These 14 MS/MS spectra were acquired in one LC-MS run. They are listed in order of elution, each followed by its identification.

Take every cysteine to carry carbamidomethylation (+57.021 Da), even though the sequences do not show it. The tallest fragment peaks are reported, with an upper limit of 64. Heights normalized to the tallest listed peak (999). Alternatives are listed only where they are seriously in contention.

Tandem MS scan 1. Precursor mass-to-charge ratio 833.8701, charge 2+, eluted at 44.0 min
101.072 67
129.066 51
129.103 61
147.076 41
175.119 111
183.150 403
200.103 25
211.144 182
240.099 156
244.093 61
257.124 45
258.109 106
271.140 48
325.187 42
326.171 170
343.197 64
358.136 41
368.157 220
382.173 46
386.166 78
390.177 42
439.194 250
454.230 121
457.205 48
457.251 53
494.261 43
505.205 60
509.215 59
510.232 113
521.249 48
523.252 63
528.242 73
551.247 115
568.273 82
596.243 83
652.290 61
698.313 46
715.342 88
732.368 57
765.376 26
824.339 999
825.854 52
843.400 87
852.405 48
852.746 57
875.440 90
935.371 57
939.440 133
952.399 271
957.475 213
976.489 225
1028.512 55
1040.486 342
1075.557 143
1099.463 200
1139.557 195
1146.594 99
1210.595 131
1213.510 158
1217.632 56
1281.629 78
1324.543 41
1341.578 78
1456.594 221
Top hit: PIDQNFQPMSSSCR, probability 0.99
Error: +1.0 ppm | Protein: Protein Shroom4 (SHROOM4, Q9ULL8)
Peak identities: imm(Q) = 101.072, y1 = 175.119, a2 = 183.150, b2 = 211.144, DQ internal = 244.093, b3 = 326.171, DQN internal = 358.136, QNF internal = 390.177, b4 = 454.230, DQNF internal = 505.205, y4 = 509.215, b5-NH3 = 551.247, b5 = 568.273, y5 = 596.243, b6-NH3 = 698.313, b6 = 715.342, y7 = 824.339, b7 = 843.400, y8-NH3 = 935.371, y8 = 952.399, y9 = 1099.463, y10 = 1213.510, y11-NH3 = 1324.543, y11 = 1341.578, y12 = 1456.594

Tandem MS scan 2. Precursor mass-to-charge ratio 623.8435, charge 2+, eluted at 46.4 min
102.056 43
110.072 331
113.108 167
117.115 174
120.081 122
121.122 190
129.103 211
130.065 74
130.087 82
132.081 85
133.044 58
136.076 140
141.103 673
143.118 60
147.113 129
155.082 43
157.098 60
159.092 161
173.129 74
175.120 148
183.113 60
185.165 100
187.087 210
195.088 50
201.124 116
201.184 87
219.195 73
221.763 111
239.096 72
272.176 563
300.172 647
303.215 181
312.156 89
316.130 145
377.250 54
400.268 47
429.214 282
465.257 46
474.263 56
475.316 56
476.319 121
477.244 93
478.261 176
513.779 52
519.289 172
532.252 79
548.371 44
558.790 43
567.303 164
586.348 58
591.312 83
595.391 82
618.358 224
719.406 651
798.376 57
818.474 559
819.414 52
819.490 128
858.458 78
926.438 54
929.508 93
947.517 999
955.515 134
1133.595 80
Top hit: LWEVTVTDRK, probability 0.99
Error: +0.6 ppm | Protein: NF-kappa-B inhibitor-interacting Ras-like protein 1 (NKIRAS1, Q9NYS0)
Peak identities: imm(E) = 102.056, y1-H2O = 129.103, y1-NH3 = 130.087, y1 = 147.113, imm(W) = 159.092, VT-CO internal = 173.129, VT-H2O internal = 183.113, VT internal = 201.124, a2 = 272.176, b2 = 300.172, y2 = 303.215, WE internal = 316.130, b3 = 429.214, y8-H2O²⁺ = 465.257, y8²⁺ = 474.263, y4 = 519.289, y9-NH3²⁺ = 558.790, y9²⁺ = 567.303, y5 = 618.358, y6 = 719.406, y7 = 818.474, y8-H2O = 929.508, y8 = 947.517, y9 = 1133.595

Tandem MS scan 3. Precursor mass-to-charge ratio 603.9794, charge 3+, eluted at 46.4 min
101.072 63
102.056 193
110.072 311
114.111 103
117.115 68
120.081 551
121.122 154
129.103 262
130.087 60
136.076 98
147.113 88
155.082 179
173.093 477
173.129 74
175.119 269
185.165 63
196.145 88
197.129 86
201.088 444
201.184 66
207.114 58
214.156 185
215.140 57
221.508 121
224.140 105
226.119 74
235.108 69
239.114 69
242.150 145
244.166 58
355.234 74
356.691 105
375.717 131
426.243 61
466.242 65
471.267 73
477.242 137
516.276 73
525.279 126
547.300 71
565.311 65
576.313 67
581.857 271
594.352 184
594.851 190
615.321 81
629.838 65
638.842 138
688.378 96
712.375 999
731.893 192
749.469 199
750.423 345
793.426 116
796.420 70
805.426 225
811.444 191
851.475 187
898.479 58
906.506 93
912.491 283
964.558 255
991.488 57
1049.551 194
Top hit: AQ[Deamidated]FSVAGVHTVPGSPQAR, probability 0.99
Error: -0.3 ppm | Protein: Tensin-1 (TNS1, Q9HBL0)
Peak identities: imm(Q) = 101.072, imm(H) = 110.072, imm(F) = 120.081, PG internal = 155.082, a2 = 173.093, y1 = 175.119, VP internal = 197.129, b2 = 201.088, FS-CO internal = 207.114, PQ internal = 226.119, FS internal = 235.108, HT internal = 239.114, y7²⁺ = 356.691, y4 = 471.267, y10-H2O²⁺ = 516.276, y10²⁺ = 525.279, y6 = 615.321, y13-H2O²⁺ = 629.838, y13²⁺ = 638.842, y14²⁺ = 688.378, y7 = 712.375, y15²⁺ = 731.893, y8-H2O = 793.426, y16-H2O²⁺ = 796.420, y16²⁺ = 805.426, y8 = 811.444, y9 = 912.491, y10 = 1049.551
Probably mixed in: QLLTPEHVLR (2+, m/z 603.35): b2 = 242.150, b3 = 355.234, y6 = 750.423, y7 = 851.475, y8 = 964.558

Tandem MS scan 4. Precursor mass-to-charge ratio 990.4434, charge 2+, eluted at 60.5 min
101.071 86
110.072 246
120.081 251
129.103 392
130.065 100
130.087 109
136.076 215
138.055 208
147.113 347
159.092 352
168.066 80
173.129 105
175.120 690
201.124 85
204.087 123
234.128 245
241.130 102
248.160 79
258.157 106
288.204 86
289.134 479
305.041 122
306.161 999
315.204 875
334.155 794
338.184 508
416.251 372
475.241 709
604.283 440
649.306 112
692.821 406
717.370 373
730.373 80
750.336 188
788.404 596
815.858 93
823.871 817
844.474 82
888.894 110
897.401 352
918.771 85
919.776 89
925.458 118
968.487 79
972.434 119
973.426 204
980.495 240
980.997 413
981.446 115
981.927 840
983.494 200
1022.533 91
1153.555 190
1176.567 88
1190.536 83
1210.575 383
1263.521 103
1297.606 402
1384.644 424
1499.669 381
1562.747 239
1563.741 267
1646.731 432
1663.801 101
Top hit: WFFDSSGGNGHALEHYR, probability 0.99
Error: +0.6 ppm | Protein: Ubiquitin carboxyl-terminal hydrolase 13 (USP13, Q92995)
Peak identities: imm(H) = 110.072, imm(F) = 120.081, imm(Y) = 136.076, imm(W) = 159.092, y1 = 175.120, a2 = 306.161, b2 = 334.155, y2 = 338.184, y3 = 475.241, y4 = 604.283, y12²⁺ = 649.306, y13²⁺ = 692.821, y5 = 717.370, y14²⁺ = 750.336, y6 = 788.404, y15²⁺ = 823.871, y16-NH3²⁺ = 888.894, y16²⁺ = 897.401, y7 = 925.458, parent-H2O²⁺ = 981.446, parent-NH3²⁺ = 981.927, y10 = 1153.555, y11 = 1210.575, b12 = 1263.521, y12 = 1297.606, y13 = 1384.644, y14 = 1499.669, y15 = 1646.731

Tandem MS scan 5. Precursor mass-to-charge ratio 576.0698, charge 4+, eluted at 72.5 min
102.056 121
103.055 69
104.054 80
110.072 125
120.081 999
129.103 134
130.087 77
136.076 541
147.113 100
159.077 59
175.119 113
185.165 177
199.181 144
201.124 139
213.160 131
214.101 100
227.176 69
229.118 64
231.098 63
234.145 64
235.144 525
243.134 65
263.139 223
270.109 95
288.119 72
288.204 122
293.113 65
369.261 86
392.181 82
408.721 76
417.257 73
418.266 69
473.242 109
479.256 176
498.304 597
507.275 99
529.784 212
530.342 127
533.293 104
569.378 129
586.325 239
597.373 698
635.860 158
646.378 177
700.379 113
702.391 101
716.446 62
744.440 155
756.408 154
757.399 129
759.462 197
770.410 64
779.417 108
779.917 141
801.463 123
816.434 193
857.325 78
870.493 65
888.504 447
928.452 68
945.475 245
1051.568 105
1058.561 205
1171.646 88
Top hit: RIVEVFGTEVLLENGDINRK, probability 0.99
Error: +0.5 ppm | Protein: Dephospho-CoA kinase domain-containing protein (DCAKD, Q8WVC6)
Peak identities: imm(E) = 102.056, imm(F) = 120.081, y1-H2O = 129.103, y1-NH3 = 130.087, y1 = 147.113, GT internal = 159.077, IV-CO internal = 185.165, LL-CO internal = 199.181, VE-CO internal = 201.124, IV internal = 213.160, LL internal = 227.176, VE internal = 229.118, TE internal = 231.098, LE internal = 243.134, GTE-H2O internal = 270.109, GTE internal = 288.119, b3 = 369.261, y7²⁺ = 408.721, y3 = 417.257, y8²⁺ = 473.242, b4 = 498.304, b9-H2O²⁺ = 507.275, y9²⁺ = 529.784, y4 = 530.342, a5 = 569.378, y10²⁺ = 586.325, b5 = 597.373, y11²⁺ = 635.860, y12²⁺ = 700.379, y6 = 702.391, a6 = 716.446, b6 = 744.440, y14-H2O²⁺ = 770.410, y14²⁺ = 779.417, y14²⁺+i = 779.917, b7 = 801.463, y7 = 816.434, y8-NH3 = 928.452, y8 = 945.475, y9 = 1058.561, y10 = 1171.646

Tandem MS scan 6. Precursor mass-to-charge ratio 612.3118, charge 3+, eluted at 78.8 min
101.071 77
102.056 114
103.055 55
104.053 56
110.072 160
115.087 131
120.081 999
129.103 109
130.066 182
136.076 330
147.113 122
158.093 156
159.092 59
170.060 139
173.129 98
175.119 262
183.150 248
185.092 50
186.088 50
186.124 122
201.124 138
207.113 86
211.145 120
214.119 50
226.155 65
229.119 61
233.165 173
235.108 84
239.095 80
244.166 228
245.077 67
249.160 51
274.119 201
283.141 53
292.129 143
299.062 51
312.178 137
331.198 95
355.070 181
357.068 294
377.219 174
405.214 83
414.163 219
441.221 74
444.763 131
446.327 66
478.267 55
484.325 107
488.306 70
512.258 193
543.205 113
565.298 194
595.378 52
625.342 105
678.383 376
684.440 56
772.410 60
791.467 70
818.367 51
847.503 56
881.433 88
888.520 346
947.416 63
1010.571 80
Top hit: FSGLPSNDEPILSFSPK, probability 0.99
Error: -0.7 ppm | Protein: Phosphatidylinositol 4-phosphate 3-kinase C2 domain-containing subunit alpha (PIK3C2A, O00443)
Peak identities: imm(E) = 102.056, imm(F) = 120.081, y1-H2O = 129.103, y1 = 147.113, a2 = 207.113, y2-H2O = 226.155, b2 = 235.108, y2 = 244.166, b3-H2O = 274.119, b3 = 292.129, y3 = 331.198, a4 = 377.219, b4 = 405.214, PSND internal = 414.163, y8²⁺ = 444.763, y4 = 478.267, PSNDE internal = 543.205, y5 = 565.298, y6 = 678.383, y14²⁺ = 772.410, y7 = 791.467, b8 = 818.367, y8 = 888.520, b9 = 947.416

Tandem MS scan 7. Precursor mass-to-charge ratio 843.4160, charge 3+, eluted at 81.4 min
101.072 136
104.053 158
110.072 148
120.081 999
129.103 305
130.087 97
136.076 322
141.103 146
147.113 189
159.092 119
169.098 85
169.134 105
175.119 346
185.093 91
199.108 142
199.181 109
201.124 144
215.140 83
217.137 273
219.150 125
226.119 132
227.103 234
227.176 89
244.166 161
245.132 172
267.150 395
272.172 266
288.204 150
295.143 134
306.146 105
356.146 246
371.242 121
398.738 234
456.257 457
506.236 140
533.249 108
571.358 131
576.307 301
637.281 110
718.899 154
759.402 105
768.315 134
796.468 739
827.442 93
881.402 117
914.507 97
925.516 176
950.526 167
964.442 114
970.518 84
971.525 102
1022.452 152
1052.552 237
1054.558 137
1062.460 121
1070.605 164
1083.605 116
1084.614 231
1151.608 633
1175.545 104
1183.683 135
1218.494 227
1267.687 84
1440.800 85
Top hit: FFPDGHVMMLTTPEEPQSIVPR, probability 0.99
Error: +0.9 ppm | Protein: F-box only protein 9 (FBXO9, Q9UK97)
Peak identities: imm(Q) = 101.072, imm(M) = 104.053, imm(H) = 110.072, imm(F) = 120.081, y1 = 175.119, TP internal = 199.108, SI internal = 201.124, LT internal = 215.140, ML-CO internal = 217.137, PQ internal = 226.119, PE internal = 227.103, ML internal = 245.132, a2 = 267.150, y2 = 272.172, b2 = 295.143, PEE internal = 356.146, y3 = 371.242, y7²⁺ = 398.738, PDGHV internal = 506.236, y5 = 571.358, y10²⁺ = 576.307, PDGHVM internal = 637.281, y7 = 796.468, y8 = 925.516, y9 = 1054.558, b9 = 1062.460, y10 = 1151.608, b10 = 1175.545

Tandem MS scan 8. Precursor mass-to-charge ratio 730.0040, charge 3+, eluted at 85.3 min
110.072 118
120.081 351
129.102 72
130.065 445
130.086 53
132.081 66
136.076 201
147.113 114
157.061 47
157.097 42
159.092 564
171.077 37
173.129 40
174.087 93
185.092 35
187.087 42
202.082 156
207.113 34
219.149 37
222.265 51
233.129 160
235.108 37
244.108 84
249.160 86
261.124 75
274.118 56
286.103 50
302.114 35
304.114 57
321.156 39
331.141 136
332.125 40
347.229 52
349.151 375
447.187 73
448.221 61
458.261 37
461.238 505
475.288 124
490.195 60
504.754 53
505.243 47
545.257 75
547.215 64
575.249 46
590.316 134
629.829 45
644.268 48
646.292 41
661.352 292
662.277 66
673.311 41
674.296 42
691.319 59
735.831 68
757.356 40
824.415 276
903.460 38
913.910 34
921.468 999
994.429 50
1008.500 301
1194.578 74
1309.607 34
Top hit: NSFVGWSTDWSPYADQSIK, probability 0.99
Error: -0.3 ppm | Protein: Angiotensin-converting enzyme 2 (ACE2, Q9BYF1)
Peak identities: imm(F) = 120.081, y1-H2O = 129.102, y1-NH3 = 130.086, imm(Y) = 136.076, y1 = 147.113, VG internal = 157.097, imm(W) = 159.092, a2 = 174.087, SP internal = 185.092, b2 = 202.082, SF-CO internal = 207.113, PY-CO internal = 233.129, SF internal = 235.108, GW internal = 244.108, PY internal = 261.124, WS internal = 274.118, STD-H2O internal = 286.103, DW internal = 302.114, STD internal = 304.114, a3 = 321.156, b3-H2O = 331.141, b3-NH3 = 332.125, y3 = 347.229, b3 = 349.151, PYAD internal = 447.187, b4 = 448.221, y4-NH3 = 458.261, y8²⁺ = 461.238, y4 = 475.288, WSTD internal = 490.195, y9²⁺ = 504.754, b5 = 505.243, PYADQ internal = 575.249, y5 = 590.316, y6 = 661.352, PYADQS internal = 662.277, b6-H2O = 673.311, b6-NH3 = 674.296, b6 = 691.319, y7 = 824.415, y8-H2O = 903.460, y8 = 921.468, b9 = 994.429, y9 = 1008.500, y10 = 1194.578, y11 = 1309.607

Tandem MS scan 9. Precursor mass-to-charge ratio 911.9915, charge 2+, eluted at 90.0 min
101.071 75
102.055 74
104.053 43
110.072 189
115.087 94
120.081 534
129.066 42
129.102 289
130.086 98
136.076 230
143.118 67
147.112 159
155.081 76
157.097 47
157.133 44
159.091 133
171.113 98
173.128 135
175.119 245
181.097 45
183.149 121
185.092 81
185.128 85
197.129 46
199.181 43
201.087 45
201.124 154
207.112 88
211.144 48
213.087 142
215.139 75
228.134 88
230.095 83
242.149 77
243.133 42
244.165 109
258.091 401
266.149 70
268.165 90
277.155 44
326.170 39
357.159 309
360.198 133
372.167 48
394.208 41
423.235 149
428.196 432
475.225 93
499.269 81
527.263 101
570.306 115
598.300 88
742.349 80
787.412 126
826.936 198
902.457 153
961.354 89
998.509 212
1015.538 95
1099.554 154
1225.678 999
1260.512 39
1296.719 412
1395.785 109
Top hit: GLPCVAPLLTTVEEAPR, probability 0.99
Error: +1.4 ppm | Protein: Carotenoid-cleaving dioxygenase, mitochondrial (BCO2, Q9BYV7)
Peak identities: imm(E) = 102.055, a2 = 143.118, b2 = 171.113, y1 = 175.119, b3 = 268.165, PCV internal = 357.159, b4 = 428.196, y9-H2O²⁺ = 499.269, b5 = 527.263, a6 = 570.306, b6 = 598.300, y15²⁺ = 826.936, y8 = 902.457, y9-NH3 = 998.509, y9 = 1015.538, y11 = 1225.678, y12 = 1296.719, y13 = 1395.785

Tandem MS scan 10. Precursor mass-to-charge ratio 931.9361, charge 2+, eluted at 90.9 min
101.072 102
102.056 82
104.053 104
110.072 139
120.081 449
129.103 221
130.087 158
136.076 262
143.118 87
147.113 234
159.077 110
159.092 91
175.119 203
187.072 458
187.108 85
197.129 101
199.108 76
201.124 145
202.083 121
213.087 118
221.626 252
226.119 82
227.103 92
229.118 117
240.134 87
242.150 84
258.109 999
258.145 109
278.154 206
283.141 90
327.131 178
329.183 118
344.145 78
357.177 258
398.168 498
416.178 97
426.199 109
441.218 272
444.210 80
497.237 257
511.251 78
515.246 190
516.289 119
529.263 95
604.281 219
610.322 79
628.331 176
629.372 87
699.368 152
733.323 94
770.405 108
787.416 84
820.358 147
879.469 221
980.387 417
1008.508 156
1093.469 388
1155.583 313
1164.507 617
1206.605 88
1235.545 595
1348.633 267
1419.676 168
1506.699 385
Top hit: DAAVSALAALCSEYYMK, probability 0.99
Error: -0.7 ppm | Protein: Tubulin-specific chaperone D (TBCD, Q9BTW9)
Peak identities: imm(E) = 102.056, imm(M) = 104.053, y1-H2O = 129.103, y1-NH3 = 130.087, imm(Y) = 136.076, y1 = 147.113, a2 = 159.077, b2 = 187.072, VS internal = 187.108, AVS-H2O internal = 240.134, AAV internal = 242.150, b3 = 258.109, AVS internal = 258.145, y2 = 278.154, a4 = 329.183, b4 = 357.177, b5-H2O = 426.199, y3 = 441.218, b5 = 444.210, b6-H2O = 497.237, b6 = 515.246, y4 = 604.281, b7-H2O = 610.322, b7 = 628.331, b8 = 699.368, y5 = 733.323, b9 = 770.405, y6 = 820.358, y7 = 980.387, y8 = 1093.469, y9 = 1164.507, y10 = 1235.545, y11 = 1348.633, y12 = 1419.676, y13 = 1506.699

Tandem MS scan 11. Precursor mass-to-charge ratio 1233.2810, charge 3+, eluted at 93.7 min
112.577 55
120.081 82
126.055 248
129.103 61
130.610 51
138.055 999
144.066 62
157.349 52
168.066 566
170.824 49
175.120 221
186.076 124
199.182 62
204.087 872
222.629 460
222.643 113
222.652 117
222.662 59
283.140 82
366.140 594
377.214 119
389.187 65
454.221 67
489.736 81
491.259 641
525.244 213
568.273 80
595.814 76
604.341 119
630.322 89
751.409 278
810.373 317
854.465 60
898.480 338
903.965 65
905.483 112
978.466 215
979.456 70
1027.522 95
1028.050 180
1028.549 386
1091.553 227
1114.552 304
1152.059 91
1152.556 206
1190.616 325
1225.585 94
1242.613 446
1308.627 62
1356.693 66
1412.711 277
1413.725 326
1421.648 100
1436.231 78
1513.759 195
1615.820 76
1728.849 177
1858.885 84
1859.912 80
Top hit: VGEPGQAGNPALVSAYGTGLEGGTTGIQSEFFINTTR with an M+1 precursor, probability 0.90
Protein: Filamin-B (FLNB, O75369)
Peak identities: imm(F) = 120.081, a2 = 129.103, y1 = 175.120, PGQ internal = 283.140, y3 = 377.214, y4 = 491.259, PGQAGN internal = 525.244, b6 = 568.273, y5 = 604.341, y6 = 751.409, b9 = 810.373, y7 = 898.480, b11 = 978.466, y8 = 1027.522, b12 = 1091.553, y9 = 1114.552, b13 = 1190.616, y10-NH3 = 1225.585, y10 = 1242.613, y12 = 1412.711, y12+i = 1413.725, y13 = 1513.759, y16 = 1728.849

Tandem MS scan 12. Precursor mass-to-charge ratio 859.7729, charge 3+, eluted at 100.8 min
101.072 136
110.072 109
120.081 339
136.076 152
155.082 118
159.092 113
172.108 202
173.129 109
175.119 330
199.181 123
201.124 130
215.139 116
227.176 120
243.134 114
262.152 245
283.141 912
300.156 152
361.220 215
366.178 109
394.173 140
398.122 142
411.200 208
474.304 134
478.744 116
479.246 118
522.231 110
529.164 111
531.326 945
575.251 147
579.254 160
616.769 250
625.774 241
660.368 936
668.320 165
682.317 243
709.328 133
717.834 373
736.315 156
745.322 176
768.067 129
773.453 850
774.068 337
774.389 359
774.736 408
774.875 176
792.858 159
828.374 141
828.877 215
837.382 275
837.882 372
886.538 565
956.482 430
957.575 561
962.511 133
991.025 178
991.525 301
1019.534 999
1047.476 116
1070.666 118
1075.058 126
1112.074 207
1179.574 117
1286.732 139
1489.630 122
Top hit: QGAPGQGGGGGLSHEDTLALLEGLVSR with an M+1 precursor, probability 0.90
Protein: SUN domain-containing protein 2 (SUN2, Q9UH99)
Peak identities: a1 = 101.072, imm(H) = 110.072, PG internal = 155.082, y3-H2O²⁺ = 172.108, LS-CO internal = 173.129, y1 = 175.119, LL-CO internal = 199.181, LS internal = 201.124, TL internal = 215.139, LL internal = 227.176, LE internal = 243.134, y2 = 262.152, PGQ internal = 283.141, LEG internal = 300.156, y3 = 361.220, b5-NH3 = 394.173, b5 = 411.200, y4 = 474.304, b6-NH3 = 522.231, y5 = 531.326, b7-NH3 = 579.254, y6 = 660.368, b17-NH3²⁺ = 745.322, y7 = 773.453, y24³⁺ = 774.068, b19-NH3²⁺ = 837.382, b19-NH3²⁺+i = 837.882, y8 = 886.538, y9 = 957.575, y19²⁺ = 962.511, y20²⁺ = 991.025, y20²⁺+i = 991.525, y21²⁺ = 1019.534, y10 = 1070.666, y22-NH3²⁺ = 1075.058, y23²⁺ = 1112.074, y12 = 1286.732, b17-NH3 = 1489.630

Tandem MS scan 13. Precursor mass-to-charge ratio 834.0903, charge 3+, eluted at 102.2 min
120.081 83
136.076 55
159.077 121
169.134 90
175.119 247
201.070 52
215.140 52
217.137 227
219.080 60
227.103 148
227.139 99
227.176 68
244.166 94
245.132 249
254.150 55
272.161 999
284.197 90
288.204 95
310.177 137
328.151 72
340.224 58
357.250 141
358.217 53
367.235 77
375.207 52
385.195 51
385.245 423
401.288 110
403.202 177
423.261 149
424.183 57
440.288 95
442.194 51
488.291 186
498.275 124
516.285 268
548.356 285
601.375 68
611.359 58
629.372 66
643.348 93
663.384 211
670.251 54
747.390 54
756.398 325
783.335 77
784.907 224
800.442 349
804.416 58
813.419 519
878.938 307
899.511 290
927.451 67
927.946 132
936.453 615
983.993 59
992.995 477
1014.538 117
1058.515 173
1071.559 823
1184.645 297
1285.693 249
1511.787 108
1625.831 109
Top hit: TGILMLN[Deamidated]MGGPETLGDVHDFLLR, probability 0.99
Error: -0.4 ppm | Protein: Ferrochelatase, mitochondrial (FECH, P22830)
Peak identities: imm(F) = 120.081, b2 = 159.077, y1 = 175.119, TL internal = 215.140, LM-CO internal = 217.137, PE internal = 227.103, IL internal = 227.176, a3 = 244.166, LM internal = 245.132, b3-H2O = 254.150, b3 = 272.161, GIL internal = 284.197, y2 = 288.204, PET internal = 328.151, a4 = 357.250, ILM internal = 358.217, b4-H2O = 367.235, b4 = 385.245, y3 = 401.288, a5 = 488.291, b5-H2O = 498.275, b5 = 516.285, y4 = 548.356, a6 = 601.375, b6-H2O = 611.359, b6 = 629.372, y11²⁺ = 643.348, y5 = 663.384, y13-H2O²⁺ = 747.390, y13²⁺ = 756.398, y14²⁺ = 784.907, y6 = 800.442, y15-H2O²⁺ = 804.416, y15²⁺ = 813.419, y16²⁺ = 878.938, y7 = 899.511, y17-H2O²⁺ = 927.451, y17-NH3²⁺ = 927.946, y17²⁺ = 936.453, y18-H2O²⁺ = 983.993, y18²⁺ = 992.995, y8 = 1014.538, y19²⁺ = 1058.515, y9 = 1071.559, y10 = 1184.645, y11 = 1285.693, y13 = 1511.787, y15 = 1625.831

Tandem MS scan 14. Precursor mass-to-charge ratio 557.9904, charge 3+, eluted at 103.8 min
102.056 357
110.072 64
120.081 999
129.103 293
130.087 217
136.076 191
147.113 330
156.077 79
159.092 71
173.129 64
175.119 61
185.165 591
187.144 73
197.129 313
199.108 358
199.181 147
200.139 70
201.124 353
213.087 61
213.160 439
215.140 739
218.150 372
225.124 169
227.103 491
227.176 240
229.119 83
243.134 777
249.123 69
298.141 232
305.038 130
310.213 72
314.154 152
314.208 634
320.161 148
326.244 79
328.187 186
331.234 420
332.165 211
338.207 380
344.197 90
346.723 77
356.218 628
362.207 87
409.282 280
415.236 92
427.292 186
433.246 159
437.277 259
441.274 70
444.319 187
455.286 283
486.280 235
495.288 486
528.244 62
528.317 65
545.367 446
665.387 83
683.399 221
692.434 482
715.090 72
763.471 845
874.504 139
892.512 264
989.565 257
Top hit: ELLVLDPEAFTILAK, probability 0.99
Error: -0.1 ppm | Protein: BBSome complex member BBS1 (BBS1, Q8NFJ9)
Peak identities: a1 = 102.056, imm(F) = 120.081, y1-H2O = 129.103, y1-NH3 = 130.087, y1 = 147.113, LV-CO internal = 185.165, PE-CO internal = 199.108, LL-CO internal = 199.181, y2-H2O = 200.139, y2-NH3 = 201.124, DP internal = 213.087, LV internal = 213.160, a2 = 215.140, y2 = 218.150, b2-H2O = 225.124, PE internal = 227.103, LL internal = 227.176, LD internal = 229.119, b2 = 243.134, FT internal = 249.123, PEA internal = 298.141, y3-NH3 = 314.208, AFT internal = 320.161, LLV internal = 326.244, VLD internal = 328.187, y3 = 331.234, b3-H2O = 338.207, FTI-H2O internal = 344.197, y6²⁺ = 346.723, b3 = 356.218, FTI internal = 362.207, y4-NH3 = 427.292, AFTI internal = 433.246, b4-H2O = 437.277, LVLD internal = 441.274, y4 = 444.319, b4 = 455.286, y9-H2O²⁺ = 486.280, y9²⁺ = 495.288, y5 = 545.367, b6-H2O = 665.387, b6 = 683.399, y6 = 692.434, y7 = 763.471, y8-H2O = 874.504, y8 = 892.512, y9 = 989.565

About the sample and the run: Source organism: Homo sapiens. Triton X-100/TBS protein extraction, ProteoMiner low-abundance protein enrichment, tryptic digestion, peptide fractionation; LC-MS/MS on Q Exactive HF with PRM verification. Sample details: material: kidney tissue; method: LC-MS/MS, Q Exactive HF. The proteins had been digested by trypsin. Fragmentation used: HCD.